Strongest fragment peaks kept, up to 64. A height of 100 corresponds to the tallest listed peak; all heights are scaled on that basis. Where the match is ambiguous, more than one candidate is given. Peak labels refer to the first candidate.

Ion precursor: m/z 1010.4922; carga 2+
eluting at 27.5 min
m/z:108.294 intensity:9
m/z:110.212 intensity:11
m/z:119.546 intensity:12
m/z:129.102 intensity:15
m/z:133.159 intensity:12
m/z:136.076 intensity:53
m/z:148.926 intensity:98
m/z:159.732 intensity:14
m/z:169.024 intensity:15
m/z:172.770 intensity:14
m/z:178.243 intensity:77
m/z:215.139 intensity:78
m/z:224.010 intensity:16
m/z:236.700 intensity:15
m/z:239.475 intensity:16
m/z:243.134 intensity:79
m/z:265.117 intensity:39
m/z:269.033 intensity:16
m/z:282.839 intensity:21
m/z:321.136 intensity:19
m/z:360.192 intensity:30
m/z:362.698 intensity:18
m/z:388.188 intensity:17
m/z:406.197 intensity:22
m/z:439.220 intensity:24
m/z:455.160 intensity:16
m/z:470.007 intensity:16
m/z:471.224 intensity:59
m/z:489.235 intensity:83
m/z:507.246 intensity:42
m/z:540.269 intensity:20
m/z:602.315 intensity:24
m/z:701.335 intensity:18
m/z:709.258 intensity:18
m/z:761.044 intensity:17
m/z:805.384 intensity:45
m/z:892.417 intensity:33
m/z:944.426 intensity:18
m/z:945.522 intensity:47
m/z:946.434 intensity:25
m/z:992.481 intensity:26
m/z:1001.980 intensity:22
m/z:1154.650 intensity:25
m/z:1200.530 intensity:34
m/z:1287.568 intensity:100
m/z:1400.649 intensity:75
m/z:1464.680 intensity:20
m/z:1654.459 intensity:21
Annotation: 439.220 is y3, 540.269 is y4, 805.384 is y6, 892.417 is y7, 1200.530 is y9, 1287.568 is y10, 1400.649 is y11, 243.134 is b2, 406.197 is b3, 507.246 is b4, 129.102 is y1-H2O, 388.188 is b3-H2O, 489.235 is b4-H2O, 602.315 is b5-H2O, 215.139 is a2, 1001.980 is parent-NH3^2+, 265.117 is int. YT, 136.076 is imm. Y
Putative IDs:
1. ELYTIISNH[Carbamidomethyl]SHQTYEK | 0.75
Measured neutral mass: 2018.970 Da

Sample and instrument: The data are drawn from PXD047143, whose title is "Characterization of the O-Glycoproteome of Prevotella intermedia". Biological source: Prevotella intermedia ATCC 25611 = DSM 20706. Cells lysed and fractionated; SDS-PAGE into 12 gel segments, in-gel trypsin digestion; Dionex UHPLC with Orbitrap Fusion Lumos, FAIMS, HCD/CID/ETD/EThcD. The proteins were cleaved with trypsin. Instrument: Orbitrap Fusion Lumos (fragmentation by HCD).